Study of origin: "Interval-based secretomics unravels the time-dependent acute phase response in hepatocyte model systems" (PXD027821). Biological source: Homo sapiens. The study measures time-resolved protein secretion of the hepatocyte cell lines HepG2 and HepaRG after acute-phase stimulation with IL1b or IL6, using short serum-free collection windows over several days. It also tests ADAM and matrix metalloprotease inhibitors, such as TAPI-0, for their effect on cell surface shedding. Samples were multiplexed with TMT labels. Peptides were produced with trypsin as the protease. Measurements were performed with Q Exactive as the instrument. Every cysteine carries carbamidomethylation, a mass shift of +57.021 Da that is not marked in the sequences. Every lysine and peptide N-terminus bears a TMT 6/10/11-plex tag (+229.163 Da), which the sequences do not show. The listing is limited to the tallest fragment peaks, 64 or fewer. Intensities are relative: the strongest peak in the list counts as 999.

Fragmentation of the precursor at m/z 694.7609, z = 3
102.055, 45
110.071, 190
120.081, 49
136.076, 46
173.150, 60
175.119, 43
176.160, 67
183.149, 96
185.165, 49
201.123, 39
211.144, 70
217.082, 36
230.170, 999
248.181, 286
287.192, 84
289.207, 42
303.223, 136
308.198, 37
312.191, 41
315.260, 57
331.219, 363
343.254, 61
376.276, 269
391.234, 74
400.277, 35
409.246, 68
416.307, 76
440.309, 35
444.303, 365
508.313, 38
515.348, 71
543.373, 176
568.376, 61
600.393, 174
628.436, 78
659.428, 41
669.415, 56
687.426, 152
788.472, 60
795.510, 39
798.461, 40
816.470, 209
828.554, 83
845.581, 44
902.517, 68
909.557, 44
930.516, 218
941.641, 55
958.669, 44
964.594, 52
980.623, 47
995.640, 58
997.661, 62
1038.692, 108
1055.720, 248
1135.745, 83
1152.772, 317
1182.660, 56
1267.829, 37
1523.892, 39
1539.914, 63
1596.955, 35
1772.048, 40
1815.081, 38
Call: TLVGSENPPLTVIRK (0.99)
Modified residues: only the fixed ones; Explained intensity: 75%; Bonds covered: 11 of 14; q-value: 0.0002; Protein match: Ras GTPase-activating-like protein IQGAP2 (IQGAP2, Q13576); Stretches of unproven order: T11-R14
Matched peaks: 376.28: y1; 845.58: y5; 958.67: y6; 1055.72: y7; 1152.77: y8; 1539.91: y12; 331.22: b1; 444.30: b2; 543.37: b3; 600.39: b4; 687.43: b5; 816.47: b6; 930.52: b7; 515.35: y2-NH3; 628.44: y3-NH3; 828.55: y5-NH3; 941.64: y6-NH3; 1038.69: y7-NH3; 1135.75: y8-NH3; 568.38: y8-NH3++; 669.42: b5-H2O; 798.46: b6-H2O; 303.22: a1; 416.31: a2; 659.43: a5; 788.47: a6; 902.52: a7; 183.15: internal-PL-CO; 201.12: internal-TV; 211.14: internal-PL; 217.08: internal-SE; 308.20: internal-PPL; 312.19: internal-PLT; 409.25: internal-PPLT; 508.31: internal-PPLTV; 102.06: imm E; 230.17: intact tag